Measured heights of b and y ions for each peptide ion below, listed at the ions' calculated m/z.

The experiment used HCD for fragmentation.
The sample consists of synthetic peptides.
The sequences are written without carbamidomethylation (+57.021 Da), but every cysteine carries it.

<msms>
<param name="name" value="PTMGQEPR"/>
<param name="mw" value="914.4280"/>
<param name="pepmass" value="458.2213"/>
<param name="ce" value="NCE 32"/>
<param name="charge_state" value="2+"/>
<x>717.335 818.383 586.294 199.108 272.172 529.273 175.119 401.214 359.171 644.271 387.170 515.228 330.148 409.695</x>
<intensity>999 881 587 296 236 70 66 44 29 16 14 13 13 6</intensity>
<ann>"y6" "y7" "y5" "b2" "y2" "y4" "y1" "y3" "y6++" "b6" "b4" "b5" "b3" "y7++"</ann>
</msms>

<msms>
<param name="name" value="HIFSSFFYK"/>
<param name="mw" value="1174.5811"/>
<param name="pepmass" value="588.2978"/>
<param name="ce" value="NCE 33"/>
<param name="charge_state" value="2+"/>
<x>925.445 251.150 310.176 147.113 457.245 719.351 1038.530 778.377 691.345 866.420 572.283 604.313 398.219 485.251 1029.483</x>
<intensity>999 885 571 395 354 327 321 222 218 198 130 113 107 52 22</intensity>
<ann>"y7" "b2" "y2" "y1" "y3" "b6" "y8" "y6" "y5" "b7" "b5" "y4" "b3" "b4" "b8"</ann>
</msms>

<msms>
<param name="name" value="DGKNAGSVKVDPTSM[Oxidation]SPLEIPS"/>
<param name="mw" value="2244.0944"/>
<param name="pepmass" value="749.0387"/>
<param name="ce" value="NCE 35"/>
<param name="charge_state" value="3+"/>
<x>203.103 795.875 1071.543 316.187 729.353 486.231 965.465 106.050 415.194 635.325 900.943 301.151 1022.007 536.275 857.448 543.252 752.359 844.401 630.284 678.841 272.130</x>
<intensity>999 60 40 39 34 34 27 27 26 22 22 20 17 17 15 14 13 12 11 10 7</intensity>
<ann>"y2" "b16++" "b11" "y3" "b8" "b5" "b19++" "y1" "b4" "b13++" "b18++" "b3" "b20++" "b11++" "b9" "b6" "b15++" "b17++" "b7" "b14++" "b6++"</ann>
</msms>

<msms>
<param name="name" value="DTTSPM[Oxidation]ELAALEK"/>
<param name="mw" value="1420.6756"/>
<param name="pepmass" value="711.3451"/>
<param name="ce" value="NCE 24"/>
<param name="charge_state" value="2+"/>
<x>509.268 1017.529 552.784 1104.561 217.082 603.308 460.277 531.314 405.162 276.155 389.239 1205.608 318.130 147.113 644.398 773.440 920.476 1033.451 460.742 653.832 962.414 891.376 1146.535 778.292 649.250 1275.577 502.214</x>
<intensity>999 461 254 142 124 108 77 75 74 72 71 54 49 38 34 32 21 12 12 11 10 9 9 6 5 4 3</intensity>
<ann>"y9++" "y9" "y10++" "y10" "b2" "y11++" "y4" "y5" "b4" "y2" "y3" "y11" "b3" "y1" "y6" "y7" "y8" "b10" "y8++" "y12++" "b9" "b8" "b11" "b7" "b6" "b12" "b5"</ann>
</msms>

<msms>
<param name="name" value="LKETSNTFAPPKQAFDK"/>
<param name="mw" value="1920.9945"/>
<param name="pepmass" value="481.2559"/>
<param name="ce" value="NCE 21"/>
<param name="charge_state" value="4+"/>
<x>465.756 501.274 574.809 625.332 417.224 417.229 603.644 387.703 673.352 774.399 481.593 310.840 682.354 383.541 337.179 833.452 461.237 334.519 559.309 242.186 455.238 496.756 930.504 608.304 147.113 480.245 921.468 280.158 304.656 992.505 776.394 409.208 262.140 592.637 725.870 371.229</x>
<intensity>999 821 500 263 130 130 122 115 98 89 79 77 77 56 52 51 40 37 34 32 32 30 28 25 24 23 21 18 16 14 13 12 11 7 7 7</intensity>
<ann>"y8++" "y9++" "y10++" "y11++" "y11+++" "y7++" "y16+++" "b7++" "b6" "b7" "b13+++" "y8+++" "y12++" "y10+++" "b6++" "y7" "b8++" "y9+++" "b5" "b2" "y12+++" "b9++" "y8" "y5" "y1" "y4" "b8" "b5++" "y5++" "b9" "y14++" "y3" "y2" "b16+++" "y13++" "b3"</ann>
</msms>

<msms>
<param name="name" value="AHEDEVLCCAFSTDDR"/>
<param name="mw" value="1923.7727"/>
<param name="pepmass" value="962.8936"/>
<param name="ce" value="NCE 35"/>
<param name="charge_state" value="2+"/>
<x>209.103 290.146 1244.503 175.119 1131.419 582.215 338.146 453.173 681.284 1343.572 1587.641 1716.684 971.389 593.253 1472.615 740.321 811.358 794.368 927.375 1114.429 506.221 954.399 405.173</x>
<intensity>999 534 414 406 337 324 304 192 188 186 182 173 169 138 117 104 99 59 55 54 50 45 41</intensity>
<ann>"b2" "y2" "y10" "y1" "y9" "b5" "b3" "b4" "b6" "y11" "y13" "y14" "y8" "y5" "y12" "y6" "y7" "b7" "y15++" "b9" "y4" "b8" "y3"</ann>
</msms>

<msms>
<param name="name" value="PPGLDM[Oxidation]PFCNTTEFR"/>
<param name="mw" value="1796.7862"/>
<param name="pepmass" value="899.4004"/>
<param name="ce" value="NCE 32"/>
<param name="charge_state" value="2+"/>
<x>1171.520 480.245 322.187 850.874 927.399 175.119 365.218 767.368 1318.555 252.134 586.264 1074.467 653.325 627.281 552.278 195.113 451.230 1433.582 1603.688 871.402 659.781 802.348 1031.432</x>
<intensity>999 705 504 345 189 176 170 126 125 121 107 100 76 72 71 64 56 49 29 24 23 10 10</intensity>
<ann>"y9" "b5" "y2" "y14++" "y7" "y1" "b4" "y6" "y10" "b3" "y9++" "y8" "y5" "b6" "y4" "b2" "y3" "y11" "y13" "b8" "y10++" "y13++" "b9"</ann>
</msms>

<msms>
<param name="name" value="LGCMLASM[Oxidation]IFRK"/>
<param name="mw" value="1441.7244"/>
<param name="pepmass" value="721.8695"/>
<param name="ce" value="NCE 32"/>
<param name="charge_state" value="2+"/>
<x>868.471 331.143 797.434 981.555 665.327 1112.595 636.817 147.113 462.184 450.282 563.366 575.268 556.801</x>
<intensity>999 880 516 443 371 262 256 241 219 212 133 133 111</intensity>
<ann>"y7" "b3" "y6" "y8" "y11++" "y9" "y10++" "y1" "b4" "y3" "y4" "b5" "y9++"</ann>
</msms>

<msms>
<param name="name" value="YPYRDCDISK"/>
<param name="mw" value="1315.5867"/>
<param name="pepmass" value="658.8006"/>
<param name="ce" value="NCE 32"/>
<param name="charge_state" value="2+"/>
<x>970.372 234.145 577.269 485.690 147.113 1083.456 347.229 1170.488 1153.531 695.315 1056.478 528.743 622.286 261.123 585.748 855.345 580.288 893.415 542.232 462.256 737.313 447.211 424.187</x>
<intensity>999 552 333 268 263 249 196 153 104 93 84 79 74 39 37 27 26 26 21 19 19 11 8</intensity>
<ann>"b7" "y2" "y9++" "b7++" "y1" "b8" "y3" "b9" "y9" "b5" "y8" "y8++" "y5" "b2" "b9++" "b6" "b4" "y7" "b8++" "y4" "y6" "y7++" "b3"</ann>
</msms>

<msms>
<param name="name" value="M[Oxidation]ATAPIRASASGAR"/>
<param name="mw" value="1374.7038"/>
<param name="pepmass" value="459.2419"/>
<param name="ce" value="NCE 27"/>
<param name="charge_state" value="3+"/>
<x>579.323 493.281 528.799 614.841 219.080 444.754 390.210 320.127 175.119 388.212 619.316 461.247 548.279 303.178 391.165</x>
<intensity>999 610 453 309 183 34 29 28 26 24 22 19 14 9 4</intensity>
<ann>"y12++" "y10++" "y11++" "y13++" "b2" "y9++" "y4" "b3" "y1" "y8++" "y7" "y5" "y6" "y3" "b4"</ann>
</msms>

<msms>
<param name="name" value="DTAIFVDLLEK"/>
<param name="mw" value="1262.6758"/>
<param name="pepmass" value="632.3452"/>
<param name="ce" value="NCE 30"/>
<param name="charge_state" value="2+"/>
<x>863.487 288.119 976.571 716.419 1047.609 617.350 217.082 401.203 502.324 389.239 276.155 147.113 432.247 548.271 488.789 647.340</x>
<intensity>999 414 300 292 183 140 137 103 79 78 53 43 25 20 6 4</intensity>
<ann>"y7" "b3" "y8" "y6" "y9" "y5" "b2" "b4" "y4" "y3" "y2" "y1" "y7++" "b5" "y8++" "b6"</ann>
</msms>

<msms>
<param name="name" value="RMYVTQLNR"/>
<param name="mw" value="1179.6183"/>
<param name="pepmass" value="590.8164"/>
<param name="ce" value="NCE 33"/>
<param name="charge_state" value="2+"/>
<x>175.119 1024.524 893.484 779.387 1006.514 550.281 892.471 631.352 730.421 651.328 288.149 451.212 530.305 289.162 326.168 402.246</x>
<intensity>999 877 800 570 544 431 330 264 253 219 111 95 92 78 70 45</intensity>
<ann>"y1" "y8" "y7" "b6" "b8" "b4" "b7" "y5" "y6" "b5" "b2" "b3" "y4" "y2" "b5++" "y3"</ann>
</msms>

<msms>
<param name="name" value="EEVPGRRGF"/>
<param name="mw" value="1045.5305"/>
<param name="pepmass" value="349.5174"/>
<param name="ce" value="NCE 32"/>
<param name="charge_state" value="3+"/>
<x>345.196 394.730 296.669 459.251 689.384 379.209 166.086 592.331 259.092</x>
<intensity>999 245 122 75 28 27 21 16 11</intensity>
<ann>"y6++" "y7++" "y5++" "y8++" "y6" "y3" "y1" "y5" "b2"</ann>
</msms>